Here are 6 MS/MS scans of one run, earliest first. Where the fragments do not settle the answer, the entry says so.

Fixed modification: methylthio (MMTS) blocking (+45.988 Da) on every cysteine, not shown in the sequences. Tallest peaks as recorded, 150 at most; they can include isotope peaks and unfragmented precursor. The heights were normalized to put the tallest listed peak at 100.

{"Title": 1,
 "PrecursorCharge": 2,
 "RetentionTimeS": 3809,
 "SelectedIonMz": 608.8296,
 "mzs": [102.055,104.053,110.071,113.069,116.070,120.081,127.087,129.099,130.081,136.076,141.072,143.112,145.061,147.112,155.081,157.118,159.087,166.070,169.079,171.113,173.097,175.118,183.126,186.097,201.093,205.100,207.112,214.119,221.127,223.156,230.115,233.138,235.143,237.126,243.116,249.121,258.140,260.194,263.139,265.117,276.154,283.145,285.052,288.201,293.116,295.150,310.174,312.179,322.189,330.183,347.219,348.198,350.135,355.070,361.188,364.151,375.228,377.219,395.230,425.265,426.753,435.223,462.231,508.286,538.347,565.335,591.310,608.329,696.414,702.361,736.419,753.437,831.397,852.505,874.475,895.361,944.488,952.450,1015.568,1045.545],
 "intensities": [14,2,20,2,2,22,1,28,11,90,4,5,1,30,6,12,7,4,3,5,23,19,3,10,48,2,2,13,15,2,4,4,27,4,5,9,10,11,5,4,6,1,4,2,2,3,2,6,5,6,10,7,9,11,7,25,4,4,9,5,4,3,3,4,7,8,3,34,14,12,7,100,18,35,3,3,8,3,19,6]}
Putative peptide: AEYVGSALLHR via the M+1 peak
Probability correct: 0.99
Matched intensity: 49%; Observed mass: 1215.645 Da (M+1 peak)
What each peak is: 175.118 y1; 312.179 y2; 425.265 y3; 538.347 y4; 696.414 y6; 753.437 y7; 377.219 y7^2; 852.505 y8; 426.753 y8^2; 1015.568 y9; 508.286 y9^2; 364.151 b3; 295.150 y2-17; 736.419 y7-17; 608.329 precursor^2; 145.061 GS internal; 235.143 YV-28 internal; 263.139 YV internal; 102.055 imm E; 110.071 imm H; 136.076 imm Y

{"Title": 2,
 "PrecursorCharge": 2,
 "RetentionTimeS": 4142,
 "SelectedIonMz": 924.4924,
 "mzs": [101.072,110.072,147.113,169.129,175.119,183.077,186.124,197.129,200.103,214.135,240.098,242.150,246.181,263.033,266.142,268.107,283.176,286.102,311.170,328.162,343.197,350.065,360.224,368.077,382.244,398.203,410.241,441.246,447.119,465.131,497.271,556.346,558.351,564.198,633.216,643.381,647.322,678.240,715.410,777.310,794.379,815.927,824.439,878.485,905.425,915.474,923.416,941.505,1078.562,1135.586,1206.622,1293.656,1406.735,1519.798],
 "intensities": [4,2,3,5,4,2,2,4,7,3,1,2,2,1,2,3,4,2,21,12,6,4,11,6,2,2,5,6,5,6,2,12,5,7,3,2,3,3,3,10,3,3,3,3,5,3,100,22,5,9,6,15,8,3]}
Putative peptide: AQQLLSAGHPEGEQIIR via the M+1 peak
Probability correct: 0.99
Matched intensity: 31%; Observed mass: 1846.970 Da (M+1 peak)
What each peak is: 175.119 y1; 715.410 y6; 941.505 y8; 1078.562 y9; 1135.586 y10; 1206.622 y11; 1293.656 y12; 1406.735 y13; 824.439 y15^2; 200.103 b2; 328.162 b3; 441.246 b4; 815.927 y15-17^2; 183.077 b2-17; 915.474 precursor-17^2; 242.150 QL internal; 101.072 imm Q; 110.072 imm H

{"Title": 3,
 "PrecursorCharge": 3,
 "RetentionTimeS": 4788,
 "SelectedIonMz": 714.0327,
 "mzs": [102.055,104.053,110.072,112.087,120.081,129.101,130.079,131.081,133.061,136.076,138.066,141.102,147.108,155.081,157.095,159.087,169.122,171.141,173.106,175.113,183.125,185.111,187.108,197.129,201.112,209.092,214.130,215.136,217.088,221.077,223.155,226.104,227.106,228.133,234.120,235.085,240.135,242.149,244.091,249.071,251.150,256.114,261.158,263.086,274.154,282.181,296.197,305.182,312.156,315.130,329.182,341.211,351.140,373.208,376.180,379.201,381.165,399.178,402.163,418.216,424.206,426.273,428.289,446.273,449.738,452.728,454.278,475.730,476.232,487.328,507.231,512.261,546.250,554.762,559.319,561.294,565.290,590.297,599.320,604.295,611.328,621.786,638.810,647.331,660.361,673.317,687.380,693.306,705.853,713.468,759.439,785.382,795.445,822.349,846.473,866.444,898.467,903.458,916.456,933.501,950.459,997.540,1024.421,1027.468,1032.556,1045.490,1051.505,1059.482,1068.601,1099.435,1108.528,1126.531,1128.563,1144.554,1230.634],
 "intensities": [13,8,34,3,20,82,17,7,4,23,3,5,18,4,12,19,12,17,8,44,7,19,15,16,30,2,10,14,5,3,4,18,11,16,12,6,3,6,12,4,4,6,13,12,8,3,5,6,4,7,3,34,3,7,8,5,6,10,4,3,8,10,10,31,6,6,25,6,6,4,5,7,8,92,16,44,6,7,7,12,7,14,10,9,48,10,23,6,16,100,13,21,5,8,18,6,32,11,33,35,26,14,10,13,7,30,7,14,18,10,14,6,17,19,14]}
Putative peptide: NFHLVHSSADVSSVVN[Deamidated]GTLR
Probability correct: 0.98
Matched intensity: 29%; Observed mass: 2139.076 Da
What each peak is: 446.273 y4; 561.294 y5; 660.361 y6; 759.439 y7; 846.473 y8; 933.501 y9; 1032.556 y10; 399.178 b3; 512.261 b4; 611.328 b5; 418.216 b7^2; 1108.528 b10; 554.762 b10^2; 604.295 b11^2; 916.456 y9-17; 565.290 y11-18^2; 381.165 b3-18; 452.728 b8-18^2; 546.250 b10-17^2; 638.810 b12-18^2; 234.120 a2; 373.208 VSSV internal; 110.072 imm H; 112.087 imm R-17; 120.081 imm F

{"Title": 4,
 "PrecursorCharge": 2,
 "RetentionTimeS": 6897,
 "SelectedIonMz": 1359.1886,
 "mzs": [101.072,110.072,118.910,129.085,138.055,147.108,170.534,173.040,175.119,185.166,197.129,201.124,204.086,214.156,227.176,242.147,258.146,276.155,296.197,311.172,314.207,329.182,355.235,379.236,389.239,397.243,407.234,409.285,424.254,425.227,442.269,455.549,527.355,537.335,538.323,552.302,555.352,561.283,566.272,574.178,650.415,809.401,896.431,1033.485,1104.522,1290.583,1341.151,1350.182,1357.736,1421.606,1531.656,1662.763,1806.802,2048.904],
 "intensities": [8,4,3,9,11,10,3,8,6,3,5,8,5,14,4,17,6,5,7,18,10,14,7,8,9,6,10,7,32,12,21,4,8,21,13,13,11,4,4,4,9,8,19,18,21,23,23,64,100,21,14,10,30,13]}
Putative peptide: QISILLNQGSLQMGEAHSQEYLEK via the M+1 peak
Probability correct: 0.99
Matched intensity: 66%; Observed mass: 2716.363 Da (M+1 peak)
What each peak is: 276.155 y2; 389.239 y3; 552.302 y4; 809.401 y6; 896.431 y7; 1033.485 y8; 1104.522 y9; 1290.583 y11; 1421.606 y12; 1662.763 y14; 1806.802 y16; 2048.904 y18; 242.147 b2; 329.182 b3; 442.269 b4; 555.352 b5; 258.146 y2-18; 1531.656 y13-18; 311.172 b3-18; 424.254 b4-18; 537.335 b5-18; 538.323 b5-17; 650.415 b6-18; 101.072 a1; 214.156 a2; 527.355 a5; 1350.182 precursor-17^2; 201.124 IS internal; 227.176 IL internal; 296.197 ISI-18 internal; 314.207 ISI internal; 110.072 imm H

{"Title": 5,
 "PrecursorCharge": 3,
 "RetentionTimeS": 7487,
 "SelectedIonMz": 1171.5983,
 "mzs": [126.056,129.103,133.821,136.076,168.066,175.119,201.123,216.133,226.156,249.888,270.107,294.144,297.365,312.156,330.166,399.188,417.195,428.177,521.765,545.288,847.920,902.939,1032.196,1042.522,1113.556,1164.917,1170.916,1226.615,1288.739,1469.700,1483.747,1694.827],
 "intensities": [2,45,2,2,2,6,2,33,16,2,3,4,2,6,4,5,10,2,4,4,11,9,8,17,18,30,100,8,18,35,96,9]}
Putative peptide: ESLSKPGDFVLSVLTDQPKPGSDAPPAGATSASGAR via the M+2 peak
Probability correct: 0.60
Observed mass: 3511.773 Da (M+2 peak)
What each peak is: 175.119 y1; 1042.522 y12; 521.765 y12^2; 1113.556 y13; 1469.700 y17; 1694.827 y19; 847.920 y19^2; 1483.747 y31^2; 330.166 b3; 417.195 b4; 545.288 b5; 902.939 y20-18^2; 312.156 b3-18; 399.188 b4-18; 1226.615 b24-17^2; 1164.917 precursor-18^3; 1170.916 precursor^3; 201.123 SL internal; 216.133 SK internal; 270.107 PGD internal; 428.177 PGSDA internal

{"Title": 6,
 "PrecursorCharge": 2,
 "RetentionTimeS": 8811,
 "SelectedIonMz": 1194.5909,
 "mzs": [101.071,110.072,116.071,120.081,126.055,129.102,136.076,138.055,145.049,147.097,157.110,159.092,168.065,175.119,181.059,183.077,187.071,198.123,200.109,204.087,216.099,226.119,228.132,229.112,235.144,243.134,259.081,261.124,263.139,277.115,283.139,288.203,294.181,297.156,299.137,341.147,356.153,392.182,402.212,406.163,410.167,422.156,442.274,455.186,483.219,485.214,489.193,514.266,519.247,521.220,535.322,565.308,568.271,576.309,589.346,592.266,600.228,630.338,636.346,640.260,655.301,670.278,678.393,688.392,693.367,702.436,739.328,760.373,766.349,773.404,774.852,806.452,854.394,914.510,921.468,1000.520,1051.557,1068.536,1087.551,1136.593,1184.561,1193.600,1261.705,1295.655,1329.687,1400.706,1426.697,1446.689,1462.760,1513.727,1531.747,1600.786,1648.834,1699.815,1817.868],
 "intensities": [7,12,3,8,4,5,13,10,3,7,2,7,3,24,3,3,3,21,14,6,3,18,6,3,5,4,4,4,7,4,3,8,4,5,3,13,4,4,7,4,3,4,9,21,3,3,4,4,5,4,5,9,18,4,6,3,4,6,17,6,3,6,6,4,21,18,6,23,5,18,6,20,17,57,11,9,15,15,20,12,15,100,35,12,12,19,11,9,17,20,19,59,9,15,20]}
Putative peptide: VYEEFAWSNPLHPDIFPGLR via the M+1 peak
Probability correct: 0.98
Matched intensity: 24%; Observed mass: 2387.167 Da (M+1 peak)
What each peak is: 175.119 y1; 288.203 y2; 442.274 y4; 589.346 y5; 702.436 y6; 914.510 y8; 1051.557 y9; 1261.705 y11; 263.139 b2; 392.182 b3; 521.220 b4; 739.328 b6; 157.110 y1-18; 235.144 a2; 299.137 SNP internal; 406.163 EEF internal; 422.156 YEE internal; 485.214 WSNP internal; 110.072 imm H; 120.081 imm F; 136.076 imm Y; 159.092 imm W

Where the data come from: The sample under study is from Gallus gallus. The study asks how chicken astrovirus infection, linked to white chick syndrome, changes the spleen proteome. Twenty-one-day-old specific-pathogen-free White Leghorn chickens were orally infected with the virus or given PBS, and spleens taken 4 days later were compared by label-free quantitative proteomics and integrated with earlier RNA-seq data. Sample details: strain: specific-pathogen-free White Leghorn; material: spleen; time: 4 days post-infection. The protease used was trypsin. The instrument used was Q Exactive.